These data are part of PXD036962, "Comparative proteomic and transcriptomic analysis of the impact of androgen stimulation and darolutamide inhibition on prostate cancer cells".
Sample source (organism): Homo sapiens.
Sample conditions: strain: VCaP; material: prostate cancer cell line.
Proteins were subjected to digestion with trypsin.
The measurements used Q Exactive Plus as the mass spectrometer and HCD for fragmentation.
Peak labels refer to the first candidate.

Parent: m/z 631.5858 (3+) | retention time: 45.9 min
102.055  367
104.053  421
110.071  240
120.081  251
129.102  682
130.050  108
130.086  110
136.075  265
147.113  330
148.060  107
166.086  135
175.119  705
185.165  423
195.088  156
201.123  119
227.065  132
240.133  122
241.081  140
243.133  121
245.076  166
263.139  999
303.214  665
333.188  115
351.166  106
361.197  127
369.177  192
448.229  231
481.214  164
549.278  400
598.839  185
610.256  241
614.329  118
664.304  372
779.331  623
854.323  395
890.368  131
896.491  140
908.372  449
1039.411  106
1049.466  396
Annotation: 175.12 = y1 +R; 361.20 = y2 +W; 448.23 = y3 +S; 549.28 = y4 +T; 664.30 = y5 +D; 779.33 = y6 +D; 908.37 = y7 +E; 1039.41 = y8 +M; 195.09 = b2 +GH; 481.21 = b5 +NTA; 610.26 = b6 +E; 854.32 = b8 +ED; 890.37 = y7-H2O; 227.07 = int. ED-H2O; 245.08 = int. ED; 102.06 = imm. E; 104.05 = imm. M; 110.07 = imm. H
Match: GHNTAEEDMEDDTSWR (prob. 99%)
Modifications: none | Molecular formula: C75H109N23O33S | Mass error: +4.1 ppm | Explained intensity: 48% | Bond coverage: 11 of 15 | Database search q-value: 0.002 | From protein: Ubiquitin carboxyl-terminal hydrolase 7 (USP7, Q93009) | Position in protein: 51-66 | Organism: Homo sapiens | Measured neutral mass: 1891.736 Da | Cleavage: one end was not made by the enzyme | Order taken from the database: G1-H2, N3-A5, E7-D8